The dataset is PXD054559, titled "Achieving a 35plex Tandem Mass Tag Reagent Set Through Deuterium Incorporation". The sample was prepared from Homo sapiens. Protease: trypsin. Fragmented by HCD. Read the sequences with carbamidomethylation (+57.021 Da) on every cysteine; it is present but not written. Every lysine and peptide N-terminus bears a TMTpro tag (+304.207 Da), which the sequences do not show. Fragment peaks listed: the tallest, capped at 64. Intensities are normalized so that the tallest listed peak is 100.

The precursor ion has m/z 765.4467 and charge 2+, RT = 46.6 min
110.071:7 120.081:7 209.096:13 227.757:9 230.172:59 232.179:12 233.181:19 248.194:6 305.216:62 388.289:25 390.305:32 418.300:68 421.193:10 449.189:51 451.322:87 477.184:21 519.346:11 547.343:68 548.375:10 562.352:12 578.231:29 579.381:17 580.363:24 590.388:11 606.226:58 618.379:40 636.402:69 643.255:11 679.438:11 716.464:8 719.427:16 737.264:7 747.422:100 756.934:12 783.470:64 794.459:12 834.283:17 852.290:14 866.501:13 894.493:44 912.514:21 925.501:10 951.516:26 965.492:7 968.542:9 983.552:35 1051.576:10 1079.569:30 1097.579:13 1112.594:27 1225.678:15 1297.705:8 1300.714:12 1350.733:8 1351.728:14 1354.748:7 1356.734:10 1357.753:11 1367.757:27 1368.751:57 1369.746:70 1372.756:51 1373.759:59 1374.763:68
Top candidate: LEAEFGQK
Probability correct: 0.99
Modified residues: only the fixed ones | Elemental formula: C57[13C]14H114N12[15N]4O20 | Precursor mass error: +2.7 ppm | Intensity explained: 50% | Bonds covered: 7 of 7 | Protein: Selenocysteine lyase (SCLY, Q96I15) | Species: Homo sapiens | Order taken from the database: none
Fragment matches:
110.071 7 none
120.081 7 F immonium
209.096 13 none
227.757 9 none
230.172 59 none
232.179 12 none
233.181 19 none
248.194 6 none
305.216 62 intact tag
388.289 25 none
390.305 32 a1
418.300 68 b1
421.193 10 none
449.189 51 none
451.322 87 y1
477.184 21 none
519.346 11 a2
547.343 68 b2
548.375 10 none
562.352 12 y2-NH3
578.231 29 none
579.381 17 y2
580.363 24 none
590.388 11 a3
606.226 58 none
618.379 40 b3
636.402 69 y3
643.255 11 none
679.438 11 none
716.464 8 none
719.427 16 a4
737.264 7 none
747.422 100 b4
756.934 12 prec-NH3++
783.470 64 y4
794.459 12 none
834.283 17 none
852.290 14 none
866.501 13 a5
894.493 44 b5
912.514 21 y5
925.501 10 none
951.516 26 b6
965.492 7 none
968.542 9 none
983.552 35 y6
1051.576 10 a7
1079.569 30 b7
1097.579 13 none
1112.594 27 y7
1225.678 15 none
1297.705 8 none
1300.714 12 none
1350.733 8 none
1351.728 14 none
1354.748 7 none
1356.734 10 none
1357.753 11 none
1367.757 27 none
1368.751 57 none
1369.746 70 none
1372.756 51 none
1373.759 59 none
1374.763 68 none